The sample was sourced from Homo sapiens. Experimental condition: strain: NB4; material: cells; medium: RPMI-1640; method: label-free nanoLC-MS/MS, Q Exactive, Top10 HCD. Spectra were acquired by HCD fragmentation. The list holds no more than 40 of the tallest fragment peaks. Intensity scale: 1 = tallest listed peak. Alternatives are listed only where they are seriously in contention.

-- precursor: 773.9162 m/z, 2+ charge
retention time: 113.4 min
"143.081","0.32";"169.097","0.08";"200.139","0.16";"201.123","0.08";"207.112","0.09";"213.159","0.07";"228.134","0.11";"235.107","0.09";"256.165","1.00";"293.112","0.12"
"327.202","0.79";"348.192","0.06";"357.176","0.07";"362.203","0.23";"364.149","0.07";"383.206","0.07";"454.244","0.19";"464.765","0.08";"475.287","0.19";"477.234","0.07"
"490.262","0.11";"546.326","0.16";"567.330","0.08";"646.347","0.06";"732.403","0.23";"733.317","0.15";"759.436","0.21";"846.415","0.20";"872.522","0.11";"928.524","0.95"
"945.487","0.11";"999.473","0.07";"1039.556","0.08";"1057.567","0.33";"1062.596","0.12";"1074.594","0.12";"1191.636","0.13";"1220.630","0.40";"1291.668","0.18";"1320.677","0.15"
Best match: [+43.0058]-VLAYEPVWAIGTGK (confidence 0.99)
Share of listed intensity explained: 75%; Species: Homo sapiens; Precursor neutral mass: 1545.818 Da
Fragment matches: 362.20 = y4+; 475.29 = y5+; 546.33 = y6+; 732.40 = y7+; 928.52 = y9+; 464.77 = y9++; 1057.57 = y10+; 1220.63 = y11+; 1291.67 = y12+; 143.08 = b1+; 256.17 = b2+; 327.20 = b3+; 490.26 = b4+; 1039.56 = y10-H2O+; 207.11 = AY-CO internal; 235.11 = AY internal; 293.11 = YE internal; 348.19 = LAY internal; 364.15 = AYE internal; 383.21 = PVW internal; 454.24 = PVWA internal; 477.23 = LAYE internal; 567.33 = PVWAI internal